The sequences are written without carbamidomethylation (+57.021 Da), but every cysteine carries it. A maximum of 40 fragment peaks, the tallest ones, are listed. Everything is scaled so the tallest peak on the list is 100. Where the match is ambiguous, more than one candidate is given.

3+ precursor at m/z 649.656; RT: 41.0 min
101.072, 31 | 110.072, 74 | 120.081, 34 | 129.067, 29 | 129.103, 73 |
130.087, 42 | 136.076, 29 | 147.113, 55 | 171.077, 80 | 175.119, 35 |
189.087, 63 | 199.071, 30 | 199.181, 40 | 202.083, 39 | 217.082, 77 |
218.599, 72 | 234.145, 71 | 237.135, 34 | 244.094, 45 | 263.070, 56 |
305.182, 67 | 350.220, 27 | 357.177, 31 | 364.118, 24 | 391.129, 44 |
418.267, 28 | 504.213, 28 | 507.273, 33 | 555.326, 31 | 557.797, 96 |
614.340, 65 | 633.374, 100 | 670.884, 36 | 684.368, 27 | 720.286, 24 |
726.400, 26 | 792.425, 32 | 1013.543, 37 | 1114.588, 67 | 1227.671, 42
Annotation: y1 147.113, y2 234.145, y3 305.182, y4 418.267, y5 555.326, y6 684.368, y8 1013.543, y8++ 507.273, y9 1114.588, y9++ 557.797, y10 1227.671, y10++ 614.340, y11++ 670.884, y13++ 792.425, b2 217.082, b3 364.118, b6 720.286, y1-H2O 129.103, y1-NH3 130.087, y12-NH3++ 726.400, b2-H2O 199.071, a2 189.087, internal DQ 244.094, internal DM[+15.9949] 263.070, internal DQI 357.177, internal M[+15.9949]DQ 391.129, internal M[+15.9949]DQI 504.213, immonium Q 101.072, immonium H 110.072
Best candidate: TDM[+15.9949]DQIITSK[+114.0429]EHLASK (prob. 0.99)
Bonds covered: 12 of 15
Precursor neutral mass: 1945.946 Da
Order not fixed by the main ion series: T1-D2, D4-Q5, S9-K10

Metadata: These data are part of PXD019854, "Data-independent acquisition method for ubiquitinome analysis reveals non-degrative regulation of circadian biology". The sample derives from Homo sapiens. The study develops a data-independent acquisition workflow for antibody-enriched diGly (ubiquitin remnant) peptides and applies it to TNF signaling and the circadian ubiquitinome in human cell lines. Sample details: strain: U2OS; material: cells; treatment: MG132 (proteasome inhibitor); dose: 10 µM; time: 4 h; medium: DMEM with 10% fetal bovine serum; extract: diGly (K-ε-GG) antibody enrichment; fraction: pool P1. The protein sample was treated with trypsin for digestion. Fragment spectra were generated by HCD and measured on Q Exactive.